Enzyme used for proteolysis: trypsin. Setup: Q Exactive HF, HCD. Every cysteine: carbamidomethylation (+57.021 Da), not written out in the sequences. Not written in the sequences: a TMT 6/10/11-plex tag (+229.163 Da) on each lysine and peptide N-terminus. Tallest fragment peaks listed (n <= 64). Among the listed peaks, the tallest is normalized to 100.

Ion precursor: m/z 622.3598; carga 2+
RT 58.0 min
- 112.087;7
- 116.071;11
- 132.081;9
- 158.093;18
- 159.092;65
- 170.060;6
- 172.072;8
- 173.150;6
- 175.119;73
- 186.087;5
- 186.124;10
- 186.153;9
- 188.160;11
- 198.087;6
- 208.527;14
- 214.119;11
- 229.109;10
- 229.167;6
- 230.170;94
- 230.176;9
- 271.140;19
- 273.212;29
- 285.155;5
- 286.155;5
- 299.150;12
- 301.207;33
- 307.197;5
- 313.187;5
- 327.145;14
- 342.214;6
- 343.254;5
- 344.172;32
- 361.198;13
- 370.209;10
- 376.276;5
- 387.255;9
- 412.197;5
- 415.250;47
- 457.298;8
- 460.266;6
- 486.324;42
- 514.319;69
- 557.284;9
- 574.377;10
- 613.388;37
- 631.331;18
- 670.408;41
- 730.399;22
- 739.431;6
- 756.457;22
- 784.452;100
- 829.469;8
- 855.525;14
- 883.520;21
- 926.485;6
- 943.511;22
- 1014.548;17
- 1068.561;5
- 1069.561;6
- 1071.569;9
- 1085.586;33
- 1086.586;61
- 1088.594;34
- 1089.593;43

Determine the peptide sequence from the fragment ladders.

A neutral mass of 1242.705 Da follows from the precursor at m/z 622.3598 with charge 2+.

The y-ion series, read from the C-terminus, with a start of 19.018 (water plus a proton):
y1 175.119: +156.101 = R
y2 361.198: +186.079 = W
y3 460.266: +99.068 = V
y5 631.331: +171.065 = a mass that would fit G + N
y6 730.399: +99.068 = V
y7 829.469: +99.070 = V
y8 943.511: +114.042 = N
From the final y ion to the full peptide (MH+): 300.20 = A with the terminal +229.16

b series, N-terminal residue first, counted from a proton (1.007):
b1 301.207: +300.200 = A with the terminal +229.16
b2 415.250: +114.043 = N
b3 514.319: +99.069 = V
b4 613.388: +99.069 = V
b5 670.408: +57.020 = G
b6 784.452: +114.044 = N
b7 883.520: +99.068 = V
MH+ - H2O - last b ion: 342.18 = a mass that would fit R + W

Calculated mass 1242.704 Da; matched peptide ANVVGNVWR.

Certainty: very strong
Fragment assignments: 112.087: imm(R-NH3), 158.093: y1-NH3+, 159.092: imm(W), 172.072: internal-GN, 175.119: y1+, 186.124: internal-NV-CO, 214.119: internal-NV, 230.170: whole tag, 271.140: internal-VGN, 273.212: a1+, 286.155: internal-VW, 301.207: b1+, 313.187: internal-NVV, 344.172: y2-NH3+, 361.198: y2+, 370.209: internal-NVVG, 387.255: a2+, 415.250: b2+, 460.266: y3+, 486.324: a3+, 514.319: b3+, 557.284: y4-NH3+, 613.388: b4+, 631.331: y5+, 670.408: b5+, 730.399: y6+, 756.457: a6+, 784.452: b6+, 829.469: y7+, 855.525: a7+, 883.520: b7+, 926.485: y8-NH3+, 943.511: y8+